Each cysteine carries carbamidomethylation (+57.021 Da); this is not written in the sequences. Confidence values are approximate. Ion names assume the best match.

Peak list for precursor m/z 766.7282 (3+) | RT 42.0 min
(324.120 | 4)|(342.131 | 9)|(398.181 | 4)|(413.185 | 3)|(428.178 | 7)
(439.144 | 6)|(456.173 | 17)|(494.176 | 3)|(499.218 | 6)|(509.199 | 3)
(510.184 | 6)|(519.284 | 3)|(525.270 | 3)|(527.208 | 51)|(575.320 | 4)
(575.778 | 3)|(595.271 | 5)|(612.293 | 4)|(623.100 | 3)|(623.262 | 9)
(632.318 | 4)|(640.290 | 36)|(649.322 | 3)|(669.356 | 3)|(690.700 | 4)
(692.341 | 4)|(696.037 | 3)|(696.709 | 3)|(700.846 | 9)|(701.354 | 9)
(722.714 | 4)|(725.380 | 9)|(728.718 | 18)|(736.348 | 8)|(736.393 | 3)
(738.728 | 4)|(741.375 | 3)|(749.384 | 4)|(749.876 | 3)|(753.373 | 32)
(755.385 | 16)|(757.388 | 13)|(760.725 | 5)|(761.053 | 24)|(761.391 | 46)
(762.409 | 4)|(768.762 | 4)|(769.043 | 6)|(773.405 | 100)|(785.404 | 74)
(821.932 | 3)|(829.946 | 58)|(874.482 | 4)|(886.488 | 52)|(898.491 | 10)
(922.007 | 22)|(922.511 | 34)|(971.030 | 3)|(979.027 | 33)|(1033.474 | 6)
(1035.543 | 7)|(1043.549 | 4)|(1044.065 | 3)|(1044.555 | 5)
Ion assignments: 785.404 is y7; 898.491 is y8; 1035.543 is y9; 773.405 is y13(2+); 829.946 is y14(2+); 886.488 is y15(2+); 922.007 is y16(2+); 979.027 is y17(2+); 1043.549 is y18(2+); 696.037 is y18(3+); 342.131 is b3; 456.173 is b4; 527.208 is b5; 640.290 is b6; 753.373 is b7; 700.846 is b12(2+); 757.388 is b13(2+); 324.120 is b3-H2O; 439.144 is b4-NH3; 509.199 is b5-H2O; 510.184 is b5-NH3; 623.262 is b6-NH3; 736.348 is b7-NH3; 692.341 is b12-NH3(2+); 428.178 is a4; 612.293 is a6; 725.380 is a7; 760.725 is precursor-H2O(3+); 761.053 is precursor-NH3(3+); 398.181 is internal PNW; 701.354 is b12(2+) 13C; 761.391 is precursor-NH3(3+) 13C; 922.511 is y16(2+) 13C
Putative peptide: DPENALLPNWLHIPVGYHGR, 90%
Theoretical neutral mass: 2297.1705 Da; Intensity explained: 83%; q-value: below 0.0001; Protein: fumarylacetoacetase (NU08_1983, A0A444VZT2); Residues: 152-171; Residues the ladder does not order: D1-P2, P8-L11, P14-R20

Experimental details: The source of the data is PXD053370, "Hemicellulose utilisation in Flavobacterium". Sample from Flavobacterium sp. F52. The sample: strain: DSM2064 (UW101); material: whole cells; medium: minimal A medium with xyloglucan. Proteins were proteolysed with trypsin. MS/MS acquired on Orbitrap Fusion.